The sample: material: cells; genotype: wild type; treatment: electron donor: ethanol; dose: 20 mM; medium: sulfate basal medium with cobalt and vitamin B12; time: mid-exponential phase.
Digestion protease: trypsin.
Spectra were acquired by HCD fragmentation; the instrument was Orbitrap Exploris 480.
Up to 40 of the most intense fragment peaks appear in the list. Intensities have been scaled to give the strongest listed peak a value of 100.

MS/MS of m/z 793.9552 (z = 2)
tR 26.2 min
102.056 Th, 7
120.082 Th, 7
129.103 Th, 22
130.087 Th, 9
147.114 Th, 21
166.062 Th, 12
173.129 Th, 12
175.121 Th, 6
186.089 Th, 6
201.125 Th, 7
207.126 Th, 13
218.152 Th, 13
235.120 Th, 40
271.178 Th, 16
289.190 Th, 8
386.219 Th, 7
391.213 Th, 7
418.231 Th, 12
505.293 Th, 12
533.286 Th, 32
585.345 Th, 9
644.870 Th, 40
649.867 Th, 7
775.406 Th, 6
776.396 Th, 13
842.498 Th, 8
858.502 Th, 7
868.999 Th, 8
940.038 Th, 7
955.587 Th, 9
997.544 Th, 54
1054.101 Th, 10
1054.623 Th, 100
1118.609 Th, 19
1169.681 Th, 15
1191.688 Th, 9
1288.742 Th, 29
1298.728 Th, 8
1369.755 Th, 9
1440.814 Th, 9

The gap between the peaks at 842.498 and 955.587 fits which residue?
For a gap of 113.089, the match is leucine or isoleucine (L/I), with residue mass 113.084.

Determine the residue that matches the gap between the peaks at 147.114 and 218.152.
The difference is 71.038, which corresponds to alanine (A), residue mass 71.037.

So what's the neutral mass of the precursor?
Multiplying (m/z − 1.00728) by 2 gives a neutral mass of 1585.896 Da.

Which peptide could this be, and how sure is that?
AGGLPHPVLLVDEAAK
Confidence in the match: 99%

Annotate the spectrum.
1054.623: y10, 644.870: y12 2+, 235.120: internal PH, 533.286: b6, 1288.742: y12, 129.103: y1-H2O, 147.114: y1, 271.178: y3-H2O, 1169.681: b12, 218.152: y2, 207.126: internal PH-CO, 505.293: a6, 418.231: y4, 1191.688: y11, 130.087: y1-NH3, 955.587: b10, 1369.755: b14, 1440.814: y14-H2O, 585.345: b12 2+, 842.498: b9, 1298.728: b13, 289.190: y3, 858.502: y8, 201.125: y2-NH3, 649.867: b13 2+, 102.056: Imm-E, 186.089: b3

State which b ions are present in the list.
b3, b6, b9, b10, b12, b13 and b14.

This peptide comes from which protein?
ATP synthase subunit a (atpB, A0A4P6HHW8, Solidesulfovibrio carbinolicus), residues 2 to 17.